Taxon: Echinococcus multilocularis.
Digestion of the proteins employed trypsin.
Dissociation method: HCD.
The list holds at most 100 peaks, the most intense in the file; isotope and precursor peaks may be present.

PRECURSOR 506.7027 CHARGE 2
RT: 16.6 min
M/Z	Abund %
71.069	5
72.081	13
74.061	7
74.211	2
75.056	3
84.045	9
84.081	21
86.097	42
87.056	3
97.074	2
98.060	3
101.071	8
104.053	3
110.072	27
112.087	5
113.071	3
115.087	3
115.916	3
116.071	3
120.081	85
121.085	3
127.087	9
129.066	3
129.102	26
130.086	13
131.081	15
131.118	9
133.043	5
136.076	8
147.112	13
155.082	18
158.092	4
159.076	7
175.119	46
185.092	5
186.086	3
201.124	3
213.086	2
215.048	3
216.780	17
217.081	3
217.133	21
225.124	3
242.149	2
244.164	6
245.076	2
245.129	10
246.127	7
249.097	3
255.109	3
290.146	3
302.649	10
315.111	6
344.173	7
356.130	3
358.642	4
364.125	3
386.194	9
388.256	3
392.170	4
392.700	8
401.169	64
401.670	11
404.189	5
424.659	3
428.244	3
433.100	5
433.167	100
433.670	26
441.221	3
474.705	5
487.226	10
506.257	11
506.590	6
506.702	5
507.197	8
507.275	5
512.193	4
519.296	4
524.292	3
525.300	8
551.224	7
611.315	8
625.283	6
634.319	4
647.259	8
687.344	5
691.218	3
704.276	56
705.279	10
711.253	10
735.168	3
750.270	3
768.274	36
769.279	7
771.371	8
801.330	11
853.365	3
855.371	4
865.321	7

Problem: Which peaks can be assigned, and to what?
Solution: 175.119 (y1); 290.146 (y2); 404.189 (y3); 551.224 (y4); 711.253 (y5); 356.130 (y5^2); 768.274 (y6); 865.321 (y7); 433.167 (y7^2); 245.129 (b2); 158.092 (y1-NH3); 487.226 (y4-CH4SO); 647.259 (y5-CH4SO); 704.276 (y6-CH4SO); 750.270 (y6-H2O); 801.330 (y7-CH4SO); 401.169 (y7-CH4SO^2); 424.659 (y7-NH3^2); 217.133 (a2); 474.705 (p-CH4SO^2); 506.702 (p^2); 315.111 (int(PGC[Carbamidomethyl])); 691.218 (int(PGC[Carbamidomethyl]M[Oxidation]ND)); 87.056 (immonium N); 104.053 (immonium M); 112.087 (immonium R-NH3); 120.081 (immonium F); 133.043 (immonium C(cam)); 121.085 (immonium F 13C); 401.670 (y7-CH4SO^2 13C); 433.670 (y7^2 13C); 705.279 (y6-CH4SO 13C); 769.279 (y6 13C)

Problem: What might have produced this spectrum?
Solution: FPGC[Carbamidomethyl]M[Oxidation]NDR, probability 0.99